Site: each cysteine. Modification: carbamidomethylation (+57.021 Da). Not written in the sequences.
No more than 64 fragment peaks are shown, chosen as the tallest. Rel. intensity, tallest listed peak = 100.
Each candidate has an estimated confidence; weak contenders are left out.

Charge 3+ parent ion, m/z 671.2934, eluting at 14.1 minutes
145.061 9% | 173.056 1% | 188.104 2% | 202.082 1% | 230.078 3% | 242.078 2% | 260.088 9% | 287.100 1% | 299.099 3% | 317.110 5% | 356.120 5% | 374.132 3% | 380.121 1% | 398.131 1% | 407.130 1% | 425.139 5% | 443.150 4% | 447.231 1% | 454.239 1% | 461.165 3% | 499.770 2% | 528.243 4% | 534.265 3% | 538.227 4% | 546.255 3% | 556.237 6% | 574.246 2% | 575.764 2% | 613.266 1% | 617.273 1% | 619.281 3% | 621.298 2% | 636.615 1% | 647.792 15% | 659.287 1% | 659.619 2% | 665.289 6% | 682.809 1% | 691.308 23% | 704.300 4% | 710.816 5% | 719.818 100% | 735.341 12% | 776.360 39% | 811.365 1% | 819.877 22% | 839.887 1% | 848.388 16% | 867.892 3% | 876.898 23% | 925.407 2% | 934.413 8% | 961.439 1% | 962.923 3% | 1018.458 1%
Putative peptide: SGDGGSLGSGSRSGDGGSSGSGAR (confident)
PTMs: none | Intensity explained: 91% | Backbone bonds with an ion: 16 of 23 | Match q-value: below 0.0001 | Protein: Protein CDV3 (Cdv3, Q4VAA2) | Organism: Mus musculus | Precursor neutral mass: 2010.858 Da | Order taken from the database: S13-D15, G20-R24
Fragment annotation:
447.231  y5
534.265  y6
621.298  y7
735.341  y9
575.764  y13^2
619.281  y14^2
647.792  y15^2
691.308  y16^2
719.818  y17^2
776.360  y18^2
819.877  y19^2
848.388  y20^2
876.898  y21^2
934.413  y22^2
962.923  y23^2
145.061  b2
260.088  b3
317.110  b4
374.132  b5
461.165  b6
574.246  b7
1018.458  b12
710.816  y17-H2O^2
811.365  y19-NH3^2
867.892  y21-H2O^2
925.407  y22-H2O^2
242.078  b3-H2O
299.099  b4-H2O
356.120  b5-H2O
443.150  b6-H2O
556.237  b7-H2O
613.266  b8-H2O
546.255  a7
665.289  precursor-H2O^3
173.056  internal GD
202.082  internal GGS
230.078  internal GDG
287.100  internal GDGG

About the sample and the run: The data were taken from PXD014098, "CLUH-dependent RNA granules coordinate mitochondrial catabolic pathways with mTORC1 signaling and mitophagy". Species: Mus musculus. The sample: material: primary hepatocytes; genotype: liver-specific Cluh knockout. Digestion: trypsin. The instrument in this experiment was Q Exactive; ions were fragmented by HCD.